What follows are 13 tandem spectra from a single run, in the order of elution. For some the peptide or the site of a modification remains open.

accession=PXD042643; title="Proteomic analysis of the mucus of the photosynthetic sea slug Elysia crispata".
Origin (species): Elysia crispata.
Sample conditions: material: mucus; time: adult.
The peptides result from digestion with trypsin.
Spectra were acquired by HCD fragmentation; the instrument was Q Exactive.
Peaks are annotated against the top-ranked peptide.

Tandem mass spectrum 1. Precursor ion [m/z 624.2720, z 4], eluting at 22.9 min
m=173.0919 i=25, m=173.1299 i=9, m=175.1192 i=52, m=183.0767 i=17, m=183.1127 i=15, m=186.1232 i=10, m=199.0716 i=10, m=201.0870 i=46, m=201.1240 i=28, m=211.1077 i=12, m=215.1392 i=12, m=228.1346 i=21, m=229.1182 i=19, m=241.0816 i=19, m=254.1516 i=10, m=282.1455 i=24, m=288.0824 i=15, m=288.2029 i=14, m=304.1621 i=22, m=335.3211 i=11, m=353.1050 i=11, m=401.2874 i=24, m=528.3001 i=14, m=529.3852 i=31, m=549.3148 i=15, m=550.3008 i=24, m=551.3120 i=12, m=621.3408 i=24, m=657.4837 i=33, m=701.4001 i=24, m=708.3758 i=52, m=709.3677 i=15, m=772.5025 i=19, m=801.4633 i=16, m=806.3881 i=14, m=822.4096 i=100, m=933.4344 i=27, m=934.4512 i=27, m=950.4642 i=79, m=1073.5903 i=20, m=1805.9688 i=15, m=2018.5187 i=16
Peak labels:
- y1 +R, 175.12
- y2 +L, 288.20
- y3 +L, 401.29
- b2 +LN, 228.13
- b2-NH3, 211.11
Possible peptides:
1) LNDPEEEEM[Oxidation]PEEM[Oxidation]ETEELLR (30%)
2) another sequence or form (70%)

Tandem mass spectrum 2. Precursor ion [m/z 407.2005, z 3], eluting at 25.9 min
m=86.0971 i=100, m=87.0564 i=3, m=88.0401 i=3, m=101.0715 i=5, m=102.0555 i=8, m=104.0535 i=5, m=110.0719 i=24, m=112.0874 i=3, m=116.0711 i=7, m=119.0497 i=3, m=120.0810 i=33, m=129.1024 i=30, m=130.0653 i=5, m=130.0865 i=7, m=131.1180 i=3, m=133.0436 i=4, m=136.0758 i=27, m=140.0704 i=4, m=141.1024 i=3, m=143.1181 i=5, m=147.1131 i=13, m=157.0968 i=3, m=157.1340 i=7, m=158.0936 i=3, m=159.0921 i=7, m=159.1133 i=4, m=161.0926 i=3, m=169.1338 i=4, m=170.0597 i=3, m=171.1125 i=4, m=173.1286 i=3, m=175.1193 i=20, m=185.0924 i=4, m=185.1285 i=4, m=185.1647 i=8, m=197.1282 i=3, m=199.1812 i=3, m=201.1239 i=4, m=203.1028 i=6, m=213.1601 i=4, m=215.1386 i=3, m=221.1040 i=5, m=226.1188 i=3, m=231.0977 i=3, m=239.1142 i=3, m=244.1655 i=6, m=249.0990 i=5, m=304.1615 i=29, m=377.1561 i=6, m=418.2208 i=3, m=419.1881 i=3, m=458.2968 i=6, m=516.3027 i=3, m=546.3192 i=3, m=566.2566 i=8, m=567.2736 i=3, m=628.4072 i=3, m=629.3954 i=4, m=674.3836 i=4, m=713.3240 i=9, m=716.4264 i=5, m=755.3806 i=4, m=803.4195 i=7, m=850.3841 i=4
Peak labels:
- y1 +R, 175.12
- y2 +E, 304.16
- y3 +D, 419.19
- y4 +F, 566.26
- y5 +F, 713.32
- y6 +H, 850.38
- y1-NH3, 158.09
- imm L/I, 86.10
- imm D, 88.04
- imm Q, 101.07
- imm E, 102.06
- imm H, 110.07
- imm R-NH3, 112.09
- imm F, 120.08
Possible peptides:
1) LQQHFFDER (95%)

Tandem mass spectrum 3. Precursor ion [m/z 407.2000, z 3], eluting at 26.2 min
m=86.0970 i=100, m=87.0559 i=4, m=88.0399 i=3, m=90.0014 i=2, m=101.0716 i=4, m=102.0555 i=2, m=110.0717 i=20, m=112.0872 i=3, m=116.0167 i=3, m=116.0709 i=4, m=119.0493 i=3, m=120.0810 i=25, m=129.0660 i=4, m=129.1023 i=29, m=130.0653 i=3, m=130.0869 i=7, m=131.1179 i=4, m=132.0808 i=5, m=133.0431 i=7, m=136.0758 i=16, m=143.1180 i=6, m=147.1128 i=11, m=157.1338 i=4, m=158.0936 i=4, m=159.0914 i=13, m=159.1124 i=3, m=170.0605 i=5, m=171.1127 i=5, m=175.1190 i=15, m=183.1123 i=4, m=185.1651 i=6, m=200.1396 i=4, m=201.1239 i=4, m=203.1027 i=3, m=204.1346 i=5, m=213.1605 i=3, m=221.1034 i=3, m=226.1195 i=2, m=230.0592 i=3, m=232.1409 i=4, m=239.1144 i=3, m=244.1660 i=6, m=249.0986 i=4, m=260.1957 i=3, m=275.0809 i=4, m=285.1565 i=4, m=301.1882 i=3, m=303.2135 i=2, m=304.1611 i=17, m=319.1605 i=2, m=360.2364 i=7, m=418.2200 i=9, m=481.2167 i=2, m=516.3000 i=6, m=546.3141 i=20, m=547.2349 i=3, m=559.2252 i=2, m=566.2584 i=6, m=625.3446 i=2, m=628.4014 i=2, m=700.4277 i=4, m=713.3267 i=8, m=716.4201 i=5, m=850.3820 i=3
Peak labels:
- y1 +R, 175.12
- y2 +E, 304.16
- y4 +FD, 566.26
- y5 +F, 713.33
- y6 +H, 850.38
- y1-NH3, 158.09
- y7-NH3²⁺, 481.22
- b5-NH3²⁺, 319.16
- imm L/I, 86.10
- imm D, 88.04
- imm Q, 101.07
- imm E, 102.06
- imm H, 110.07
- imm R-NH3, 112.09
- imm F, 120.08
Possible peptides:
1) LQQHFFDER (80%)
2) another sequence or form (20%)

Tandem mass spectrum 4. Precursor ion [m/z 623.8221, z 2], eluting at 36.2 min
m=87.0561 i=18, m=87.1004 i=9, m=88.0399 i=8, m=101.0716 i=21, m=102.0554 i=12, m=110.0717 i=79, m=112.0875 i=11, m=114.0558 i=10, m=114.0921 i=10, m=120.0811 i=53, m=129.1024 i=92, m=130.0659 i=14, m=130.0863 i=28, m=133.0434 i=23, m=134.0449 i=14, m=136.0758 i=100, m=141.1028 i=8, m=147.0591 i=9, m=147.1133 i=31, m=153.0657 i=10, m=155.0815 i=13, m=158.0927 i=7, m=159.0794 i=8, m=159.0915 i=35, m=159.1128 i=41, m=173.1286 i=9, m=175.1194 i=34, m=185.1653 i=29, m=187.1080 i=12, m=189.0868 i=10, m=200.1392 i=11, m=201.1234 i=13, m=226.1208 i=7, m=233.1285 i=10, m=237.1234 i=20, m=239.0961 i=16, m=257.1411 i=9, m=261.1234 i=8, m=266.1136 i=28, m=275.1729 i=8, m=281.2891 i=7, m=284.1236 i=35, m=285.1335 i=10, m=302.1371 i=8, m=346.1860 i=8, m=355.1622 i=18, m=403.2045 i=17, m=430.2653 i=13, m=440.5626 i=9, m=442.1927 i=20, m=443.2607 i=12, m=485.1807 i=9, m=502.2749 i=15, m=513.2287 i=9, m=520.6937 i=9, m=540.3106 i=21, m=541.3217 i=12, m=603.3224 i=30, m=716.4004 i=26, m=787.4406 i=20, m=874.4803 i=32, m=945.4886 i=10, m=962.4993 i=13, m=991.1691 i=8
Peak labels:
- y1 +K, 147.11
- y2 +Q, 275.17
- y6, 716.40
- y8 +ND, 945.49
- b2 +SL, 201.12
- y1-H2O, 129.10
- y1-NH3, 130.09
- b5-H2O, 513.23
- a2, 173.13
- imm N, 87.06
- imm D, 88.04
- imm Q, 101.07
- imm E, 102.06
- imm R-NH3, 112.09
Possible peptides:
1) SLTNDRGEVQK (55%)
2) another sequence or form (45%)

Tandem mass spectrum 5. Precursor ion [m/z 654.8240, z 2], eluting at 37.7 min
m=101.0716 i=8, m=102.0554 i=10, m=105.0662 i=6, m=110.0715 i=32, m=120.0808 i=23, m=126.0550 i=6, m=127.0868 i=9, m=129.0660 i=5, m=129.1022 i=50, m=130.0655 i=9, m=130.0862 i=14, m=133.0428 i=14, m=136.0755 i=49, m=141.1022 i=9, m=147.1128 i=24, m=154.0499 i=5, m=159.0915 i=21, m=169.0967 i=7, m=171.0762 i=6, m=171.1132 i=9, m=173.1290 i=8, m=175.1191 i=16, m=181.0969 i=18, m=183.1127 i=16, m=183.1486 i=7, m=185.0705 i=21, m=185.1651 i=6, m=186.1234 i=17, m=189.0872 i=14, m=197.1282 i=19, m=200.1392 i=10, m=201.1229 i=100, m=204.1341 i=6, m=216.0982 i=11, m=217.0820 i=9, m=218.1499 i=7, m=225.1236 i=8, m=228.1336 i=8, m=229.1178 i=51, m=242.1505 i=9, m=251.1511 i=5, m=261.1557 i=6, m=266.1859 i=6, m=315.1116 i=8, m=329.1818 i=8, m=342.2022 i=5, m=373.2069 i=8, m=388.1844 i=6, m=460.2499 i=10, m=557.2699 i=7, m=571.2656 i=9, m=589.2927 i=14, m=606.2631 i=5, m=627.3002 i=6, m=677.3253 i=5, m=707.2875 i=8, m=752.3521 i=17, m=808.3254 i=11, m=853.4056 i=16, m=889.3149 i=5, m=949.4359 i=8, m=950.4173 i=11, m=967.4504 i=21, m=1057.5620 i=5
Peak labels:
- y1 +K, 147.11
- b2 +TN, 216.10
- b3 +L, 329.18
- b6 +NSP, 627.30
- y1-H2O, 129.10
- y1-NH3, 130.09
- imm Y, 136.08
Possible peptides:
1) TNLNSPGYIDSK (30%)
2) KGGHC[Carbamidomethyl]ERHQAK via the M+1 peak (10%)
3) another sequence or form (60%)
More than one peptide fits the precursor and some of the fragments.

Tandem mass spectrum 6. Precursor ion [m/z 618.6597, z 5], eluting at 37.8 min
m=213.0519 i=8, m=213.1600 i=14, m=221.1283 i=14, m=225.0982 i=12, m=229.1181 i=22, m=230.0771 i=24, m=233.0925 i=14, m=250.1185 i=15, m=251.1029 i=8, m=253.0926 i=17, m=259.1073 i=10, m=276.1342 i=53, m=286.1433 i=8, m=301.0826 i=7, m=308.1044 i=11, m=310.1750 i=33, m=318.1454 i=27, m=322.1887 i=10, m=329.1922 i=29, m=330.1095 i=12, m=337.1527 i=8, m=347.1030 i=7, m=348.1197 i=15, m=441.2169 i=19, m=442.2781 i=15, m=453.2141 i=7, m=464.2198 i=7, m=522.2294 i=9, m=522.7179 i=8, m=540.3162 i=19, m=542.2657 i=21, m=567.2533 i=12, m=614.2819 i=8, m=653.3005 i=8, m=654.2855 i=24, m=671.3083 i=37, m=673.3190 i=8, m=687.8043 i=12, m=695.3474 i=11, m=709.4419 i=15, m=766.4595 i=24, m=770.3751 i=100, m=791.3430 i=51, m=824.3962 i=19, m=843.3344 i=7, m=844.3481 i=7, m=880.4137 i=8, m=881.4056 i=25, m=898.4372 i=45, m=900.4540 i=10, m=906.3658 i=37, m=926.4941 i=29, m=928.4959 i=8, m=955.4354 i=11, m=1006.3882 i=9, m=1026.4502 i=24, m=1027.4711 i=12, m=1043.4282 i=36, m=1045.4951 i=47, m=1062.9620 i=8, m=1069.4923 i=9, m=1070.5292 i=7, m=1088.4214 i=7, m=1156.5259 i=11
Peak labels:
- y3 +YDR, 453.21
- y4 +N, 567.25
- y5 +S, 654.29
- y6 +H, 791.34
- y7 +D, 906.37
- y8 +H, 1043.43
- y9 +I, 1156.53
- y10²⁺ +A, 614.28
- y11²⁺ +M[Oxidation], 687.80
- b3 +GLD, 286.14
Possible peptides:
1) GLDNYDSNSHTSNYFM[Oxidation]AIHDHSNYDR (90%)

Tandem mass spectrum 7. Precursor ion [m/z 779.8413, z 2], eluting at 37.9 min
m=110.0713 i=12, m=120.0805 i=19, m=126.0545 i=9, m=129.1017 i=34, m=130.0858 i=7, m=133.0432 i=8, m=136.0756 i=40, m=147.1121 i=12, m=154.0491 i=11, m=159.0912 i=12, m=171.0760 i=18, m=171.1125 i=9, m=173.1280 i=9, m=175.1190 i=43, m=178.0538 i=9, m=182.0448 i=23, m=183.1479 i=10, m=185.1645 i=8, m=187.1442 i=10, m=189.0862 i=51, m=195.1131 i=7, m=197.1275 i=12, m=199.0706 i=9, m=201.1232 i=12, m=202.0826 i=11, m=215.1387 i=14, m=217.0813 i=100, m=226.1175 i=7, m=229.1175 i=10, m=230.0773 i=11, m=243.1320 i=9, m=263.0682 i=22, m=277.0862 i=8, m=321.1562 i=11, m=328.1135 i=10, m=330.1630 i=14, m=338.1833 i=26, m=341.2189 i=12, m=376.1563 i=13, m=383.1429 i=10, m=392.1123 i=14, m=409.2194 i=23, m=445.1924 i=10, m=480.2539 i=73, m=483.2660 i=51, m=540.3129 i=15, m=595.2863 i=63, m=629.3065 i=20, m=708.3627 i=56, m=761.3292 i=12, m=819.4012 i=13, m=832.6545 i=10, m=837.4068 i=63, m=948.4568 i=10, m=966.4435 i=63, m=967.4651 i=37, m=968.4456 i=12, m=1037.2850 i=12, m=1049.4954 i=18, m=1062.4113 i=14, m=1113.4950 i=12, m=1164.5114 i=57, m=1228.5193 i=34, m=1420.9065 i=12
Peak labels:
- y1 +R, 175.12
- y2 +Y, 338.18
- y3 +A, 409.22
- y4 +A, 480.25
- y5 +D, 595.29
- y6 +I, 708.36
- y7 +E, 837.41
- y8 +E, 966.44
- y9 +M[Oxidation], 1113.50
- y10 +D, 1228.52
- b2 +SE, 217.08
- b3 +I, 330.16
- b4 +D, 445.19
- y2-NH3, 321.16
- y7-H2O, 819.40
- y8-H2O, 948.46
- y9-CH4SO, 1049.50
- y10-CH4SO, 1164.51
- b2-H2O, 199.07
- a2, 189.09
- int(ID-CO), 201.12
- int(EI-CO), 215.14
- int(ID), 229.12
- int(EI), 243.13
- int(DM[Oxidation]), 263.07
- int(M[Oxidation]E), 277.09
- int(IDM[Oxidation]), 376.16
- int(DM[Oxidation]E), 392.11
- imm Y, 136.08
Possible peptides:
1) SEIDM[Oxidation]EEIDAAYR via the M+1 peak (90%)

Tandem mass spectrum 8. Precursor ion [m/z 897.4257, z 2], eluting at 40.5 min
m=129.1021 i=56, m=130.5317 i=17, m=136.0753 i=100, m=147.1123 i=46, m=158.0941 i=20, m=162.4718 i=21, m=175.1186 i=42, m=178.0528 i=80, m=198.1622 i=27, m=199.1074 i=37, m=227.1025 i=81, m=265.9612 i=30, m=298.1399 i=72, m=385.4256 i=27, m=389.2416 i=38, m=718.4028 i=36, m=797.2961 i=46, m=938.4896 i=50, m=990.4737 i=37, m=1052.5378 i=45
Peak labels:
- y1 +K, 147.11
- y3 +EL, 389.24
- y6 +TEV, 718.40
- y8 +GY, 938.49
- y9 +N, 1052.54
- y1-H2O, 129.10
- b3-H2O, 298.14
- int(PE-CO), 199.11
- int(PE), 227.10
- imm Y, 136.08
Possible peptides:
1) ISDPEAENGYTEVELK (90%)

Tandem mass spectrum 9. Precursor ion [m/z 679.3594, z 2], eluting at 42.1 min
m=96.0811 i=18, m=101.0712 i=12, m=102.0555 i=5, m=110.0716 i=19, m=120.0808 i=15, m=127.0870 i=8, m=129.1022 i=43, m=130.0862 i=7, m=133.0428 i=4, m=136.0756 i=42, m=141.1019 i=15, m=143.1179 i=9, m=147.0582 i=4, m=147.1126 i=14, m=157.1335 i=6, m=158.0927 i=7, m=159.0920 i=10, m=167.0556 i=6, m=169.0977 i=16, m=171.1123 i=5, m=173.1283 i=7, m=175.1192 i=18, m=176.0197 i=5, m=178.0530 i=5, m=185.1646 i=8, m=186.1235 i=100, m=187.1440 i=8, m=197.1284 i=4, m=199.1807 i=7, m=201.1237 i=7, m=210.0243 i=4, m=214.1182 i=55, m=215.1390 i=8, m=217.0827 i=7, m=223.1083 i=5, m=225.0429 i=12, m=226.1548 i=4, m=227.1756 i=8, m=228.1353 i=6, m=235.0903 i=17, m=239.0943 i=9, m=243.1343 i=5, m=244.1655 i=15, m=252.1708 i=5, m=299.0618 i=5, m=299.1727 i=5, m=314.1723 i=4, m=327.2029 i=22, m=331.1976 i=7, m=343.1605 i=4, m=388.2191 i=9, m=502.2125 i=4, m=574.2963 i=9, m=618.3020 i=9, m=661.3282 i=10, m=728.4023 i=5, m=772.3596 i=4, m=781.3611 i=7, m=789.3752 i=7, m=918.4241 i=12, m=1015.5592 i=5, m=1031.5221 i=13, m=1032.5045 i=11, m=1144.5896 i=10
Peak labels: no assignments
Possible peptides: no reliable match

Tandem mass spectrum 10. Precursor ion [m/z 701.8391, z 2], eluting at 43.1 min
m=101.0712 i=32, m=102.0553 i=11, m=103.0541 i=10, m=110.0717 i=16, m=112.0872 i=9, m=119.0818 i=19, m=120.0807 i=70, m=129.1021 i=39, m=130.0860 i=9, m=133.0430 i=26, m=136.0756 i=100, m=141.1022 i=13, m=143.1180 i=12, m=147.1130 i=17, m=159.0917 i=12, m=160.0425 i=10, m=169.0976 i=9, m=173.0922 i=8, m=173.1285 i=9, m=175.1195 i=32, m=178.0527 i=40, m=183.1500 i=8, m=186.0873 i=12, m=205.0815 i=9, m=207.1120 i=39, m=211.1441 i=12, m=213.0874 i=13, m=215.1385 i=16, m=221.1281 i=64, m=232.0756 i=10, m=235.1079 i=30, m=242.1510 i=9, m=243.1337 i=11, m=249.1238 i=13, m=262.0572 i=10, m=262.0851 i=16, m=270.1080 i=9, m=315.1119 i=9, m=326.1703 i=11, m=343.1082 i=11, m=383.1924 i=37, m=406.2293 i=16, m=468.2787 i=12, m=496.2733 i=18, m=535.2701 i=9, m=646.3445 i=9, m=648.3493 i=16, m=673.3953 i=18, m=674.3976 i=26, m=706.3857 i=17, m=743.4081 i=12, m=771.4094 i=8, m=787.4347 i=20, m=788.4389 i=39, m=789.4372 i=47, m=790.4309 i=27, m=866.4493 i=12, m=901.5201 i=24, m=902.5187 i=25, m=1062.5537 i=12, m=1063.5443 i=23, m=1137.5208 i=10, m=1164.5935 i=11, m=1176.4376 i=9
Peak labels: no assignments
Possible peptides: none found

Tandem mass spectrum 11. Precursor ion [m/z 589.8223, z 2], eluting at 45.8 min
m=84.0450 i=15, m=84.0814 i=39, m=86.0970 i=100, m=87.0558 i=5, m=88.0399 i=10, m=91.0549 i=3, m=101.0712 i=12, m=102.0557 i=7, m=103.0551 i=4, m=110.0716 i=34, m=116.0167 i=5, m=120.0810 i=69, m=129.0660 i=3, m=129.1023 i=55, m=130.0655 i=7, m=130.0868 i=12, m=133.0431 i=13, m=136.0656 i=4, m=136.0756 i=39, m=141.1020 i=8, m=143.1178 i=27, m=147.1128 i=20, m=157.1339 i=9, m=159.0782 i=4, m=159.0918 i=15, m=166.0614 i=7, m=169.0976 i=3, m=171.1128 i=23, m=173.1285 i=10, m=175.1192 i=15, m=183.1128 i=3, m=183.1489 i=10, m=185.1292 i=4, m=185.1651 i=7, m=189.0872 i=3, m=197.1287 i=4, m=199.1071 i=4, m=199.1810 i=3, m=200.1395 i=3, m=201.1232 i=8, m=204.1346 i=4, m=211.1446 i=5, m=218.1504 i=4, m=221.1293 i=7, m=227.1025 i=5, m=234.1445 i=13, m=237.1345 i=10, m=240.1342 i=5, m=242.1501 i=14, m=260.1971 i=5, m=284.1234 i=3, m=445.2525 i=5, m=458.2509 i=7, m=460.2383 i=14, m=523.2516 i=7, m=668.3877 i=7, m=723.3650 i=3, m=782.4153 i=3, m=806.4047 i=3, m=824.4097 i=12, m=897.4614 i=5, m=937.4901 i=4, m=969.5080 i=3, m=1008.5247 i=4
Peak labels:
- y1 +K, 147.11
- y5, 523.25
- y7 +SL, 723.37
- y8 +T, 824.41
- y9 +I, 937.49
- y10 +A, 1008.52
- b2 +AV, 171.11
- b3 +A, 242.15
- y1-H2O, 129.10
- y1-NH3, 130.09
- y8-H2O, 806.40
- a2, 143.12
- imm K-NH3, 84.08
- imm L/I, 86.10
- imm D, 88.04
- imm F, 120.08
Possible peptides:
1) AVAITSLGGFDK (70%)
2) another sequence or form (30%)

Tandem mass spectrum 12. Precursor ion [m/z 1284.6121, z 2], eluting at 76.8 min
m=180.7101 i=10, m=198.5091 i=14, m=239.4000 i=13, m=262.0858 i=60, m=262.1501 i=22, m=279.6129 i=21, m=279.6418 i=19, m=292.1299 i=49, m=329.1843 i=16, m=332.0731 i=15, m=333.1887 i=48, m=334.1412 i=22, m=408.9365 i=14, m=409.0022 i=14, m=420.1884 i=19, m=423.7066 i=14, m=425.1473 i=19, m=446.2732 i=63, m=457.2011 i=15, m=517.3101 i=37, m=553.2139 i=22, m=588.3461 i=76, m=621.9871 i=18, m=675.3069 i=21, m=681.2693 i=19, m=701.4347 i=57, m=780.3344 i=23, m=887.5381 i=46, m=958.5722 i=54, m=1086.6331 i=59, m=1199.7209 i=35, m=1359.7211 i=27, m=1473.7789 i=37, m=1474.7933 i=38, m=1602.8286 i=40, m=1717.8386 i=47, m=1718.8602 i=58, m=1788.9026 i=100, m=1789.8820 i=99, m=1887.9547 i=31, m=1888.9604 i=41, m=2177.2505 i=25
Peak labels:
- y2 +SR, 262.15
- y3 +A, 333.19
- y4 +L, 446.27
- y5 +A, 517.31
- y6 +A, 588.35
- y7 +I, 701.43
- y9 +SV, 887.54
- y10 +A, 958.57
- y11 +Q, 1086.63
- y12 +L, 1199.72
- y13 +C[Carbamidomethyl], 1359.72
- y14 +N, 1473.78
- y15 +E, 1602.83
- y16 +D, 1717.84
- y17 +A, 1788.90
- y18 +V, 1887.95
- b2 +TC[Carbamidomethyl], 262.09
- b3 +Y, 425.15
- b4 +Q, 553.21
- b5 +Q, 681.27
- b6 +V, 780.33
- int(YQ), 292.13
- int(YQQ), 420.19
- y14+i, 1474.79
- y18+i, 1888.96
Possible peptides:
1) TC[Carbamidomethyl]YQQVADENC[Carbamidomethyl]LQASVIAALASR (99%)

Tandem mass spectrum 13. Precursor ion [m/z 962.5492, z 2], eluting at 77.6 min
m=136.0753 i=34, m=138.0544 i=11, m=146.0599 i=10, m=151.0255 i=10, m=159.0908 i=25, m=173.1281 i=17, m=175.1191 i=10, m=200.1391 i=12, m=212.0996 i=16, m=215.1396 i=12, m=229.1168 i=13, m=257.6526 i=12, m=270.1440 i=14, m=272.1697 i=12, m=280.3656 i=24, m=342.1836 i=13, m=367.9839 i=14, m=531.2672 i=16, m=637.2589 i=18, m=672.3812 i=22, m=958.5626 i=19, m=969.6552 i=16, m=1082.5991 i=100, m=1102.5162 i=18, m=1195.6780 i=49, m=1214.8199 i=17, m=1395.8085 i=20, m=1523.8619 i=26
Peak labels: no assignments
Possible peptides: unidentified